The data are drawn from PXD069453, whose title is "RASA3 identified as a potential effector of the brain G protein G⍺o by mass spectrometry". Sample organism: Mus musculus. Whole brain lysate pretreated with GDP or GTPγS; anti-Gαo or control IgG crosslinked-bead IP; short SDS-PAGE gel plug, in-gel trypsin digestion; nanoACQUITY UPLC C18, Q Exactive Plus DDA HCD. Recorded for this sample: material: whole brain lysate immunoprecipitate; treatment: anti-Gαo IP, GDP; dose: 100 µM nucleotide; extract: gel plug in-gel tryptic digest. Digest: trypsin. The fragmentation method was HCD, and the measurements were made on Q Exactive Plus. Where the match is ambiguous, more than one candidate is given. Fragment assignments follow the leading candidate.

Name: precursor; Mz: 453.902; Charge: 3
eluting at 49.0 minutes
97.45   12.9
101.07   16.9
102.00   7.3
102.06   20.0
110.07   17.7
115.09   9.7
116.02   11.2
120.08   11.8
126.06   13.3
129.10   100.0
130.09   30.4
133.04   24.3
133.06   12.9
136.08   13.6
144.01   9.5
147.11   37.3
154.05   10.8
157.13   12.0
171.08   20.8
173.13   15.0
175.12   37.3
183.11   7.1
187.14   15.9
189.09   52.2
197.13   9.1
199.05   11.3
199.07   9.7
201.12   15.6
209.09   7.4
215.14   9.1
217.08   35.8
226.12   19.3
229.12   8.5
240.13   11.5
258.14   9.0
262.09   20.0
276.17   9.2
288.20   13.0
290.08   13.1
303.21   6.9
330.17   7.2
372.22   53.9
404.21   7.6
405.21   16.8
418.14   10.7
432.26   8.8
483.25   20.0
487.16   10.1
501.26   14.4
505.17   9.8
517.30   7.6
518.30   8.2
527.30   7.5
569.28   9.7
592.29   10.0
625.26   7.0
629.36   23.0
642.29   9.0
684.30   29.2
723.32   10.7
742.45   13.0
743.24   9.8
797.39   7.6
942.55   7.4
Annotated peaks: 147.11 -> y1 +K | 372.22 -> y3 +PQ | 501.26 -> y4 +E | 629.36 -> y5 +K | 742.45 -> y6 +L | 290.08 -> b2 +C[Carbamidomethyl]E | 418.14 -> b3 +Q | 505.17 -> b4 +S | 129.10 -> y1-H2O | 130.09 -> y1-NH3 | 258.14 -> y2-NH3 | 483.25 -> y4-H2O | 527.30 -> y9-NH3++ | 487.16 -> b4-H2O | 133.04 -> a1 | 262.09 -> a2 | 101.07 -> imm. Q | 102.06 -> imm. E
Candidate sequences:
- C[Carbamidomethyl]EQSLLKEPQK (confidence 99%)
Mods: carbamidomethylation on C1
Calculated mass: 1358.6864 Da
Matched intensity: 41%
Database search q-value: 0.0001
Protein: Neurochondrin (Ncdn, Q9Z0E0)
Residues: 351-361
Species: Mus musculus
Neutral mass: 1358.684 Da